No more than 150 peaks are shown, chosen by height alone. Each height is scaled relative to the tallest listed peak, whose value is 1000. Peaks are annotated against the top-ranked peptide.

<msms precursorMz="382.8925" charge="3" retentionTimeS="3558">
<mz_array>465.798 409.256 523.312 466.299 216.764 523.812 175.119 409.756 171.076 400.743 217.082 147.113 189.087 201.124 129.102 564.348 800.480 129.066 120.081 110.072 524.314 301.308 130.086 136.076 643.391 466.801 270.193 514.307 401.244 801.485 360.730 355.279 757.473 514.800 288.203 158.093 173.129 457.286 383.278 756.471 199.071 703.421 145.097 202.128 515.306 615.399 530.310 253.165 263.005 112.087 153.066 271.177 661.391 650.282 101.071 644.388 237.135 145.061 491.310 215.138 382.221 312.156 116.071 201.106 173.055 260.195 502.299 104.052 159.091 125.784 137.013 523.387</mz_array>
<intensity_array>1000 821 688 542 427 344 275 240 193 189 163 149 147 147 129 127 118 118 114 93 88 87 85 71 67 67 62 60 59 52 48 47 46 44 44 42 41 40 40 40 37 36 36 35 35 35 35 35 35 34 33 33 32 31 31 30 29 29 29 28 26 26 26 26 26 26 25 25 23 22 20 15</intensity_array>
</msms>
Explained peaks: 175.119 = y1 +R; 288.203 = y2 +I; 564.348 = y4 +YI; 360.730 = y5^2+ +R; 409.256 = y6^2+ +P; 465.798 = y7^2+ +I; 523.312 = y8^2+ +D; 217.082 = b2 +TD; 158.093 = y1-NH3; 270.193 = y2-H2O; 271.177 = y2-NH3; 383.278 = y3-H2O; 703.421 = y5-NH3; 800.480 = y6-NH3; 400.743 = y6-NH3^2+; 457.286 = y7-NH3^2+; 514.307 = y8-H2O^2+; 514.800 = y8-NH3^2+; 199.071 = b2-H2O; 312.156 = b3-H2O; 189.087 = a2; 530.310 = internal-IPRY; 643.391 = internal-PRYII; 112.087 = immonium R-NH3; 136.076 = immonium Y; 401.244 = y6-NH3^2+ isotope; 409.756 = y6^2+ isotope; 466.299 = y7^2+ isotope; 466.801 = y7^2+ 2nd isotope; 515.306 = y8-NH3^2+ isotope; 523.812 = y8^2+ isotope; 524.314 = y8^2+ 2nd isotope; 801.485 = y6-NH3 isotope
Proposed peptide: TDIPRYIIR [65%]; TDLPRYIIR [35%]
These differ only by I and L, which have the same mass.

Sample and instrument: The analysed material came from Mus musculus. Sample conditions: strain: C57BL/10J; extract: SDS lysate, MED FASP LysC and trypsin digest. Proteins were digested with trypsin. Spectra were recorded on Q Exactive HF using HCD fragmentation.